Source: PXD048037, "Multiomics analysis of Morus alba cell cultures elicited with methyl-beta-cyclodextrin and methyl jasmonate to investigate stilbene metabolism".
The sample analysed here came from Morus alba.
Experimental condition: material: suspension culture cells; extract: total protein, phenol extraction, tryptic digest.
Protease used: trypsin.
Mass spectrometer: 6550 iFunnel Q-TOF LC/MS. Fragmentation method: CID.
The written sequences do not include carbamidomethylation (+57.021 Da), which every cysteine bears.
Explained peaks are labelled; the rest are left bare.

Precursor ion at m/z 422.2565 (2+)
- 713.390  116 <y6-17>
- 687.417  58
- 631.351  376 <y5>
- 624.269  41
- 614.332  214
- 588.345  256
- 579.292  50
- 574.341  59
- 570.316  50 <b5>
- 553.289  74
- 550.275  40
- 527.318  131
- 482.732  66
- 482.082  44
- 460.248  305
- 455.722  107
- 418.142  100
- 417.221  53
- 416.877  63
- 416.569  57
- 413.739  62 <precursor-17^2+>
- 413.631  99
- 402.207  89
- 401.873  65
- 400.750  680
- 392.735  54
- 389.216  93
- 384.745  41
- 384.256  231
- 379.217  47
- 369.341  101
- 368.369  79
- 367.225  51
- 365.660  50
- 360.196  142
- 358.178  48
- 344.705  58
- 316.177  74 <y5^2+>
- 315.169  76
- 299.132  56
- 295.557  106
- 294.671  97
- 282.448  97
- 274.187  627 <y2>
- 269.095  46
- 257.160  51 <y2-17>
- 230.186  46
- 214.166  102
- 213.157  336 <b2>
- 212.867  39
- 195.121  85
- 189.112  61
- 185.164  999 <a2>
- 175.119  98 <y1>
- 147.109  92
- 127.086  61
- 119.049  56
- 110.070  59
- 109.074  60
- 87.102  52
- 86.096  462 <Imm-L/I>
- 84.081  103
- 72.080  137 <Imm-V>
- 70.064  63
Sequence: LVDEIVR, toss-up, 50%